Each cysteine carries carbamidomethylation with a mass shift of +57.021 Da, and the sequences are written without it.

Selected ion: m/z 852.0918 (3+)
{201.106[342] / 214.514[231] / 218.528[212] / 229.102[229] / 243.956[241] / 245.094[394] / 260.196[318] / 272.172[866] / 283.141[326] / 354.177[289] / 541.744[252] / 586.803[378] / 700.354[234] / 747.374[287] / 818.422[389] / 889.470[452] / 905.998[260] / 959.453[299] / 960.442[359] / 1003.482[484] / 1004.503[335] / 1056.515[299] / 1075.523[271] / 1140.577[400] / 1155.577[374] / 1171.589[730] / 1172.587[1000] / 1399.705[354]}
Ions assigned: 260.20 -> y2, 747.37 -> y7, 818.42 -> y8, 889.47 -> y9, 1004.50 -> y10, 1075.52 -> y11, 1172.59 -> y12, 586.80 -> y12(2+)
Call: VKNGGSGVWGPVPM[+15.9949]PAN[+0.9840]AAVSDADLK [45%]; or VKNGGSGVW[+15.9949]GPVPMPAN[+0.9840]AAVSDADLK [30%]; or VKN[+0.9840]GGSGVWGPVPM[+15.9949]PANAAVSDADLK [15%]
Same sequence; the site is what is uncertain.
Protein: Cytochrome c551/c552 h16_A3570 (Rmet_3424, Q1LHT0)
Observed mass: 2553.254 Da

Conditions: The sample comes from Cupriavidus metallidurans CH34. Recorded for this sample: medium: Tris-buffered mineral salt medium with sodium gluconate. The protein sample was treated with trypsin for digestion. The peptide ions were fragmented by HCD; the mass spectrometer was Orbitrap Exploris 480.